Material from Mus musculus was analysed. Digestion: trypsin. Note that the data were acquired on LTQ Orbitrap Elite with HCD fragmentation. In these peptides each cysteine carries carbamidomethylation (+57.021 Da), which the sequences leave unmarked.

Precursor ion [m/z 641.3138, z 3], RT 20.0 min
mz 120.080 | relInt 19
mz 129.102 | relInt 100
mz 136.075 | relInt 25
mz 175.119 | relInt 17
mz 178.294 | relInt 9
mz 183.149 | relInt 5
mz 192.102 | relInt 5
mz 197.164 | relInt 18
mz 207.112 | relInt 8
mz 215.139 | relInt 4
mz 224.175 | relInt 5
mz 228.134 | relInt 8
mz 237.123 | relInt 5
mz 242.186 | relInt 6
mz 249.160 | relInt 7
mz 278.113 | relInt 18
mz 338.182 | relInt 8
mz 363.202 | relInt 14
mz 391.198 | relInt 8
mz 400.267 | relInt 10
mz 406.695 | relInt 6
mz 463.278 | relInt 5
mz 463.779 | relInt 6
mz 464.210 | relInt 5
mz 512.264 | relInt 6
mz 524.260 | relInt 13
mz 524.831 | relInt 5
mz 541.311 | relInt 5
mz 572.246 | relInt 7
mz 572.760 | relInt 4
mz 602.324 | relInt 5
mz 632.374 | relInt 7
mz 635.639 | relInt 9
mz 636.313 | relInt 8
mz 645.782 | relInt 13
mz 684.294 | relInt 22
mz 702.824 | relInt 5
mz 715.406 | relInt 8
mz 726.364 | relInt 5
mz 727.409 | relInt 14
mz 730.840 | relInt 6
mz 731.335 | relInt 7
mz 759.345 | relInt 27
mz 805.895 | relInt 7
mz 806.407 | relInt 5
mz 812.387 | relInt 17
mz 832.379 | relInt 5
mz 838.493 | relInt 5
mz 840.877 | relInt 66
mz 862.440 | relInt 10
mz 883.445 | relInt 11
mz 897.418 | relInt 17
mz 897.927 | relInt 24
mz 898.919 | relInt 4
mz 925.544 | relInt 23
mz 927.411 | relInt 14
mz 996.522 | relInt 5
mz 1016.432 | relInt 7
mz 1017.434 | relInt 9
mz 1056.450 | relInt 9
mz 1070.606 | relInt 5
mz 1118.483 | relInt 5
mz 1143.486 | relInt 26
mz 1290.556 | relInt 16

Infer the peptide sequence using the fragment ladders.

Precursor neutral mass is 1920.920 Da (m/z 641.3138, charge state 3+).

y ladder as read from the C-terminus, with water plus a proton (19.018) as the base:
y1 175.119: +156.101 = R
y2 338.182: +163.063 = Y
y3 524.260: +186.078 = W
y4 684.294: +160.034 = C(+57.02)
y5 812.387: +128.093 = K
y6 927.411: +115.024 = D
y7 1056.450: +129.039 = E
y8 1143.486: +87.036 = S
y9 1290.556: +147.070 = F
MH+ minus the last y ion: 631.37 = a gap (residues unknown)

b series read N-terminus first; origin at a proton (1.007):
b2 242.186: +241.179 = maybe K + L/I; order not shown
b ion 632.374: +390.188 = a gap (residues unknown)

These singly charged ions give only part of the sequence: <241.179><390.188>FSEDKCWYR.

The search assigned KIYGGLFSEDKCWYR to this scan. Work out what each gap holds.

241.179 = KI (calculated 241.179)
390.188 = YGGL (calculated 390.190)
Peptide mass: 1920.919 Da (calculated).

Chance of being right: 0.99
Marked peaks:
mz,ion
120.080,imm(F)
136.075,imm(Y)
175.119,y1
224.175,b2-H2O
228.134,internal GGL
242.186,b2
278.113,internal YGG
338.182,y2
391.198,internal IYGG
406.695,y5 2+
464.210,y6 2+
524.260,y3
572.246,y8 2+
632.374,b6
635.639,prec-NH3 3+
645.782,y9 2+
684.294,y4
730.840,y11 2+
731.335,y11 2+ isotope
759.345,y12 2+
812.387,y5
840.877,y13 2+
897.418,y14 2+
897.927,y14 2+ isotope
927.411,y6
1056.450,y7
1143.486,y8
1290.556,y9